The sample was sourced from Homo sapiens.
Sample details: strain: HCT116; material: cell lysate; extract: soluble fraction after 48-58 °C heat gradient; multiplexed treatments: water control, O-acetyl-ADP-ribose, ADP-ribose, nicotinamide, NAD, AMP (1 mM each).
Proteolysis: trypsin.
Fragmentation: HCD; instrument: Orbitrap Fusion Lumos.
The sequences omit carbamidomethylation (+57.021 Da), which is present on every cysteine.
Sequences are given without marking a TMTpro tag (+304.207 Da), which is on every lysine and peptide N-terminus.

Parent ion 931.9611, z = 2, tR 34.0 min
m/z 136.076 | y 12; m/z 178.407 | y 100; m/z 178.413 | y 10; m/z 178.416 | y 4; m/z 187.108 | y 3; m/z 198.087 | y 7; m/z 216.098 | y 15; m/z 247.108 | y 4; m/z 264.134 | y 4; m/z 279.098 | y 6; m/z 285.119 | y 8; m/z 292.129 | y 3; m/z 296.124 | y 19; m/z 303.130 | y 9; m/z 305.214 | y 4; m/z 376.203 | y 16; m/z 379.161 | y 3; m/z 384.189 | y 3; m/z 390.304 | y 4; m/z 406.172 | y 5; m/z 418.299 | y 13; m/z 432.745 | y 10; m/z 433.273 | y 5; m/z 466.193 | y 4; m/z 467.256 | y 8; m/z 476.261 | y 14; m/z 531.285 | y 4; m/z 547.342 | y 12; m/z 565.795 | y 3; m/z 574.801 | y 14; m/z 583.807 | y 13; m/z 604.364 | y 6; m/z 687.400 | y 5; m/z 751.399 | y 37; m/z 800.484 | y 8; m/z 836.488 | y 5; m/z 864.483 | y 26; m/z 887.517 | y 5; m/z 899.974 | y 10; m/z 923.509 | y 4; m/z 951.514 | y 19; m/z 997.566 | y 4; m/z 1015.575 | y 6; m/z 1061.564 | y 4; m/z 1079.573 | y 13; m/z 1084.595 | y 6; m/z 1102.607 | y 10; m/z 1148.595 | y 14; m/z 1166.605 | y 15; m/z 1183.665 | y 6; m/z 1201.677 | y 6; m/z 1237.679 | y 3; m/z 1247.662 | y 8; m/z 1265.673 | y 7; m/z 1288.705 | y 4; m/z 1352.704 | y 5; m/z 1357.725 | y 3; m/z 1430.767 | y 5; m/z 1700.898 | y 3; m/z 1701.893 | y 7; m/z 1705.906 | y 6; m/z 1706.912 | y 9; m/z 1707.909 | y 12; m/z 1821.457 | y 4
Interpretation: LEGM[+15.9949]LSQSVSSQYN
Match probability: 0.99
Share of listed intensity explained: 49% | Bonds covered: 11 of 13 | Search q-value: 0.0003 | Protein: Methylosome subunit pICln (CLNS1A, P54105) | Location: 188-201 | Organism: Homo sapiens | Order not fixed by the main ion series: S11-Q12, Y13-N14
Annotation: {"b4": 751.40, "b5": 864.48, "b6": 951.51, "y2": 296.12, "b8": 1166.61, "b8-H2O": 1148.60, "b7": 1079.57, "b1": 418.30, "b2": 547.34, "imm Y": 136.08, "b8-CH4SO": 1102.61, "internal SQS": 303.13, "internal SQS-H2O": 285.12, "b9-H2O": 1247.66, "b5-CH4SO": 800.48, "b9": 1265.67, "b3": 604.36, "b7-CH4SO": 1015.58, "y2-NH3": 279.10, "b9-CH4SO": 1201.68, "y3-H2O": 406.17, "a5": 836.49, "b10": 1352.70, "b4-CH4SO": 687.40, "b6-CH4SO": 887.52, "internal SSQY": 466.19, "b10-CH4SO": 1288.71, "whole tag": 305.21, "b7-H2O": 1061.56, "a1": 390.30, "internal SQY": 379.16, "a9": 1237.68}